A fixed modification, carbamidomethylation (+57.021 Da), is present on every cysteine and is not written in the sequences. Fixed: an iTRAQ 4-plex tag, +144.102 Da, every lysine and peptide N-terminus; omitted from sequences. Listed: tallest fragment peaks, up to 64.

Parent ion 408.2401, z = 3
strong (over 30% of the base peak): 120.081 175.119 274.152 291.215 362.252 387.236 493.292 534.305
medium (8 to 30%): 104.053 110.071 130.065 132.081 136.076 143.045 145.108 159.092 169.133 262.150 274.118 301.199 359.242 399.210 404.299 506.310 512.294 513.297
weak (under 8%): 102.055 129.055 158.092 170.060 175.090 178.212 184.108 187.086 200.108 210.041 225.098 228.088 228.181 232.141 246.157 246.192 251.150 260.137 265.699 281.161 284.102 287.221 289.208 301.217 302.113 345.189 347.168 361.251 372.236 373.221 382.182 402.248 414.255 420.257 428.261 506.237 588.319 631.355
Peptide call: EIFPVMAK
Probability correct: 0.99
Monoisotopic mass: 1221.7035 Da; Precursor mass error: -4.1 ppm; Bond coverage: 7 of 7; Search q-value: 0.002; Organism: Mus musculus; Order not fixed by the main ion series: none
Peak labels: 102.055 -> E immonium | 104.053 -> M immonium | 120.081 -> F immonium | 145.108 -> whole tag | 246.157 -> a_1 | 274.152 -> b_1 | 291.215 -> y_1 | 359.242 -> a_2 | 362.252 -> y_2 | 387.236 -> b_2 | 493.292 -> y_3 | 506.310 -> a_3 | 534.305 -> b_3 | 631.355 -> b_4

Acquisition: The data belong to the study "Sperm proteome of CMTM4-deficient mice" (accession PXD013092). Taxon: Mus musculus. For digestion, trypsin was used. The measurements were made on Q Exactive.